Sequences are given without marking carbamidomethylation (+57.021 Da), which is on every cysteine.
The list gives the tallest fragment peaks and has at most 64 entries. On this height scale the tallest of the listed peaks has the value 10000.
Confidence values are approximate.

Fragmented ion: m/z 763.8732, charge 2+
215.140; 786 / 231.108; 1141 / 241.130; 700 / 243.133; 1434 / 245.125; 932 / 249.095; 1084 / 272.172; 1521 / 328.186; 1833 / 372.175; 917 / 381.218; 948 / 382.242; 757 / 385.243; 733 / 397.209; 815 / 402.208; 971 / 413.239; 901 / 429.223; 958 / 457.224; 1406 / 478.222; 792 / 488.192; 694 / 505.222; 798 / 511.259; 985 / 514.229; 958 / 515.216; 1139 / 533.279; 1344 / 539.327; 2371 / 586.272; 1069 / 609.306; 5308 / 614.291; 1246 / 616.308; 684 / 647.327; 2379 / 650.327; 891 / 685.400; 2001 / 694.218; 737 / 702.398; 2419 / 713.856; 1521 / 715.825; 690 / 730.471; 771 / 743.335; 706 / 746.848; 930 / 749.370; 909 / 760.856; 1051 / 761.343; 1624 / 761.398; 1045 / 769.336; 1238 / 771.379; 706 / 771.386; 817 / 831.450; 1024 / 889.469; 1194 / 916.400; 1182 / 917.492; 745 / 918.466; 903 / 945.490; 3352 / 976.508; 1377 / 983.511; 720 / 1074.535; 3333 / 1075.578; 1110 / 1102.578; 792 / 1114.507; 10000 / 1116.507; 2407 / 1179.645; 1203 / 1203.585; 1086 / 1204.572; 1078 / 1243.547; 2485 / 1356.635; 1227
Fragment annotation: [(381.218, "y3 +YAK"), (609.306, "y5 +PM"), (769.336, "y6 +C"), (916.400, "y7 +F"), (1114.507, "y9 +PT"), (1243.547, "y10 +E"), (1356.635, "y11 +L"), (413.239, "b4"), (385.243, "a4")]
Peptide: AVLEPTFCPMYAK (firm)
Precursor mass error: +0.6 ppm
Bond coverage: 7 of 12
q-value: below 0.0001

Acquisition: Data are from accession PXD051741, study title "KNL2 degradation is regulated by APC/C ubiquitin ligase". Species sampled: Arabidopsis thaliana. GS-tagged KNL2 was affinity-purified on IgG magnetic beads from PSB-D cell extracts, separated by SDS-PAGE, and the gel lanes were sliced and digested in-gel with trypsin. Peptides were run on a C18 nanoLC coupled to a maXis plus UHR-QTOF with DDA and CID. For digestion, trypsin was used. Instrument: maXis.